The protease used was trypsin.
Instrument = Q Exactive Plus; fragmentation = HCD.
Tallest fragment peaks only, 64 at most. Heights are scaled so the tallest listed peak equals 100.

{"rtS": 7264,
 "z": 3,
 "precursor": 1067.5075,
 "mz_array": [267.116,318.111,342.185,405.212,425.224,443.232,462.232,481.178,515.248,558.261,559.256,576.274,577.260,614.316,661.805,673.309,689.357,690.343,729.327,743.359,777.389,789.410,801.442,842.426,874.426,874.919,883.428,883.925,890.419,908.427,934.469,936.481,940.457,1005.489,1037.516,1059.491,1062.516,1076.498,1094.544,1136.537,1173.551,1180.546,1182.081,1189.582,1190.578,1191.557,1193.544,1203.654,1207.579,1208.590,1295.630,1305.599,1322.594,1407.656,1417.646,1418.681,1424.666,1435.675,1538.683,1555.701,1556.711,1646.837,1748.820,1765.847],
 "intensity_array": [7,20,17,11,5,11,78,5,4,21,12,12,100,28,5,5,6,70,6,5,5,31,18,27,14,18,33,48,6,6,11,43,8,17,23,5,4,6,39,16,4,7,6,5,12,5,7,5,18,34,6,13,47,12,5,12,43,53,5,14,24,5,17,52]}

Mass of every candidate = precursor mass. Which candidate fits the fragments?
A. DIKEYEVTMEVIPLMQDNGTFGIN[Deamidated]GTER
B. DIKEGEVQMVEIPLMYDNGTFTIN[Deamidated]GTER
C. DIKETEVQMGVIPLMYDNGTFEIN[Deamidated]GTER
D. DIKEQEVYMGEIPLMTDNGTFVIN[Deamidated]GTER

D

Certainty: 95%
Annotation:
  318.111 int MGE
  342.185 int PLM
  405.212 y3
  443.232 int PLMT
  462.232 y4
  481.178 int YMGE
  515.248 int KEQE
  558.261 int PLMTD
  577.260 y5
  614.316 b5
  661.805 b11^2
  673.309 y6-NH3
  690.343 y6
  743.359 b6
  789.410 y7
  842.426 b7
  874.426 y16-H2O^2
  874.919 y16-NH3^2
  883.428 y16^2
  883.925 y16^2 isotope
  936.481 y8
  1005.489 b8
  1037.516 y9
  1094.544 y10
  1136.537 b9
  1190.578 y11-H2O
  1191.557 y11-NH3
  1193.544 b10
  1208.590 y11
  1305.599 y12-H2O
  1322.594 b11
  1407.656 y13-NH3
  1424.666 y13
  1435.675 b12
  1538.683 y14-NH3
  1555.701 y14
  1556.711 y14 isotope
  1748.820 y16-NH3
  1765.847 y16